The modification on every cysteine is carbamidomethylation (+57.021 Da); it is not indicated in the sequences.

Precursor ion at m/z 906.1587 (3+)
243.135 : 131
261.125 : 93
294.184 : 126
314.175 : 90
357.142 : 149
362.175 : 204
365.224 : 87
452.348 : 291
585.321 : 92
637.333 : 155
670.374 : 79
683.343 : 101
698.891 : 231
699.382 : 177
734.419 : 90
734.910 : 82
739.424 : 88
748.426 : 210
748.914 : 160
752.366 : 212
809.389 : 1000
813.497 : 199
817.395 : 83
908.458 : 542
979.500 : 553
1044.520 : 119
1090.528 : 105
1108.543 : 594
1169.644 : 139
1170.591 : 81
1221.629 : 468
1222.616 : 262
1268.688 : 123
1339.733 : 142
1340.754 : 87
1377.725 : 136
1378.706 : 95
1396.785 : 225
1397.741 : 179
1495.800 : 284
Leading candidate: KPLLPYTPGSDVAGVIEAVGDNASAFK
Probability correct: 0.99
Chemical formula: C123H194N30O39; Calculated mass: 2715.4119 Da; Error: +15.6 ppm; Matched intensity: 75%; Backbone bonds with an ion: 14 of 26; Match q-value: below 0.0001; Source protein: Quinone oxidoreductase (CRYZ, Q08257); Protein positions: 62-88; Stretches of unproven order: K1-T7, P8-D11, N22-S24, F26-K27
Annotation: internal-IE (243.135), internal-PY (261.125), y2 (294.184), internal-IEA (314.175), internal-PGSD (357.142), internal-PYT (362.175), y3 (365.224), b11 2+ (585.321), y6 (637.333), b13 2+ (670.374), b14 2+ (698.891), b15-H2O 2+ (739.424), b15 2+ (748.426), y7 (752.366), y8 (809.389), b7 (813.497), y9 (908.458), y10 (979.500), y11-H2O (1090.528), y11 (1108.543), b11 (1169.644), y12 (1221.629), b12 (1268.688), b13 (1339.733), y14 (1377.725), b14 (1396.785)

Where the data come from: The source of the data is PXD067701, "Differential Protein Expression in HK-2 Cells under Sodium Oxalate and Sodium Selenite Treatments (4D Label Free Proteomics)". Source organism: Homo sapiens. Sample conditions: strain: HK-2; material: cells; treatment: sodium oxalate. Protease for the digest: trypsin. The peptide ions were fragmented by HCD; the mass spectrometer was Q Exactive.